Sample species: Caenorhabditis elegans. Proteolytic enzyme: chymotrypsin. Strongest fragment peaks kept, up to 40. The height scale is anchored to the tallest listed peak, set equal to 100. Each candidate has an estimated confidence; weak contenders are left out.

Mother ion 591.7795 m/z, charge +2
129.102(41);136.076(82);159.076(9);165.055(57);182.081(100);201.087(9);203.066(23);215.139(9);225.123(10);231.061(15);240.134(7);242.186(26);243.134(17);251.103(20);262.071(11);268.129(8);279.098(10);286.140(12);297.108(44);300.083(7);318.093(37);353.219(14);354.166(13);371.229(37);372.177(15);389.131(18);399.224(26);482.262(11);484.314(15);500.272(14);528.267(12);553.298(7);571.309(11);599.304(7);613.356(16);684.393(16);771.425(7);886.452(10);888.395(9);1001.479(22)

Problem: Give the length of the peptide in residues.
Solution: The peptide has 10 residues.

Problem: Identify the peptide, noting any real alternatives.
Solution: {"LKELEASDDY": "high"}

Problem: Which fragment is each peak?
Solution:
- 182.081: y1
- 136.076: immonium Y
- 297.108: y2
- 371.229: b3
- 318.093: int(SDD)
- 242.186: b2
- 203.066: int(SD)
- 1001.479: b9
- 389.131: int(ASDD)
- 243.134: int(EL)
- 684.393: b6
- 613.356: b5
- 372.177: int(ELE)
- 484.314: b4
- 231.061: int(DD)
- 500.272: int(KELE)
- 353.219: b3-H2O
- 354.166: int(ELE-H2O)
- 225.123: int(EL-H2O)
- 886.452: b8
- 279.098: y2-H2O
- 201.087: int(EA)
- 159.076: int(AS)
- 215.139: int(EL-CO)
- 300.083: int(SDD-H2O)
- 771.425: b7